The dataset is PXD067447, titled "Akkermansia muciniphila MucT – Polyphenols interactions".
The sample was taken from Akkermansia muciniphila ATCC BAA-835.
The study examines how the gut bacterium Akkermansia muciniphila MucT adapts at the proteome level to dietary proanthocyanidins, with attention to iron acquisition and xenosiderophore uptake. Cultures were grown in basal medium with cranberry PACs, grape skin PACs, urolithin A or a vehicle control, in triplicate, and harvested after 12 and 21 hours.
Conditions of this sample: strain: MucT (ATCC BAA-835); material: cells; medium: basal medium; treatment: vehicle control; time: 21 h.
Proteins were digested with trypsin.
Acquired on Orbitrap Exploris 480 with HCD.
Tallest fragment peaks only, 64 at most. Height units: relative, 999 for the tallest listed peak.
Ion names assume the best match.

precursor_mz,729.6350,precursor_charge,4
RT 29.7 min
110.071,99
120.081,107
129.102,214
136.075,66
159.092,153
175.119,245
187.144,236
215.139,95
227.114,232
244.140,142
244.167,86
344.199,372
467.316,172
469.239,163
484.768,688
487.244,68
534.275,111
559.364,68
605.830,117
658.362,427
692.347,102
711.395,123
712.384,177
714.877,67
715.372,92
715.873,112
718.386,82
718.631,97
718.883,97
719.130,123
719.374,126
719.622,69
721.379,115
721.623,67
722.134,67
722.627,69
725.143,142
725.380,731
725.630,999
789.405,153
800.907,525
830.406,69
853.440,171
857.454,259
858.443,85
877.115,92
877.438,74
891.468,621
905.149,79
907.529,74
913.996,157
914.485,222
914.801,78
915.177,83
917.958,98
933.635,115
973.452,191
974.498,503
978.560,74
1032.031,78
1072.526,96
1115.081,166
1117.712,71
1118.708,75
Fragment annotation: y1 +R 175.119, y5 2+ 344.199, y11 2+ 658.362, y12 2+ +D 715.873, y13 2+ +F 789.405, y14 2+ +Q 853.440, y15 2+ +E 917.958, y16 2+ +L 974.498, y17 2+ +D 1032.031, y22 3+ 891.468, b2 +SR 244.140, b8 2+ 484.768, b10 2+ +LE 605.830, b13 2+ +QFD 800.907, b13 3+ 534.275, b14 2+ +L 857.454, b15 2+ +I 913.996, b19 2+ 1115.081, b23 3+ 914.485, y8-NH3 973.452, y9-NH3 1072.526, b2-NH3 227.114, precursor-H2O 4+ 725.143, precursor-NH3 4+ 725.380, immonium F 120.081, precursor-NH3 4+ isotope 725.630
Candidate sequences:
  SRPVRKEDLEQFDLIVGMDRENLR (99%)
Molecular formula: C124H207N39O40S | Monoisotopic mass: 2914.5083 Da | Share of listed intensity explained: 67% | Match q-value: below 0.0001 | Source protein: Protein tyrosine phosphatase (Amuc_0736, B2UQ37) | Observed mass: 2914.511 Da | Stretches of unproven order: S1-R2, P3-E7, V16-D19, R20-L23